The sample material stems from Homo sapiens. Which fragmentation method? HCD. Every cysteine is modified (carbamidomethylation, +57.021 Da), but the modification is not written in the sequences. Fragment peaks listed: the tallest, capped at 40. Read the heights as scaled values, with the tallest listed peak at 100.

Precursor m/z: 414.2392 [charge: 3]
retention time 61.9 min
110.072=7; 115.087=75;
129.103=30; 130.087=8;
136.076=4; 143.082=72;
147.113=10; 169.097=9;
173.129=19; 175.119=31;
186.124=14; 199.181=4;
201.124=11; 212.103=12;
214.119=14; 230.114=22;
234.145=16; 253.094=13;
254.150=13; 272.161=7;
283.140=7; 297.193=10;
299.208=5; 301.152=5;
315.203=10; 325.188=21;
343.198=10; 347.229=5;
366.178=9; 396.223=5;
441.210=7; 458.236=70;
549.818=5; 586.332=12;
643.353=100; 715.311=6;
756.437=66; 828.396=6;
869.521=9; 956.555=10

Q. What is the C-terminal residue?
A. Arginine, i.e. R.

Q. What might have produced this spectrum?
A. AAAASILGKPADR
Reliability: 0.99
Next best: none

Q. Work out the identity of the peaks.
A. 115.087 (a2), 143.082 (b2), 169.097 (PA internal), 173.129 (SI-CO internal), 175.119 (y1), 186.124 (a3), 201.124 (SI internal), 212.103 (AAS-H2O internal), 214.119 (b3), 230.114 (AAS internal), 254.150 (ASI-H2O internal), 272.161 (ASI internal), 297.193 (KPA internal), 299.208 (LGK internal), 301.152 (AAAS internal), 343.198 (AASI internal), 441.210 (y4-NH3), 458.236 (y4), 549.818 (y11++), 586.332 (y5), 643.353 (y6), 756.437 (y7), 869.521 (y8), 956.555 (y9)

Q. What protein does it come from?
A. D-dopachrome decarboxylase (DDT, P30046), residues 25 to 37; it is shared, with other genes numbering 1.

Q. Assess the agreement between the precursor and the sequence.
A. Theoretical m/z 414.2385; mass error +1.8 ppm.

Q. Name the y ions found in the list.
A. y1, y4, y5, y6, y7, y8, y9 and y11.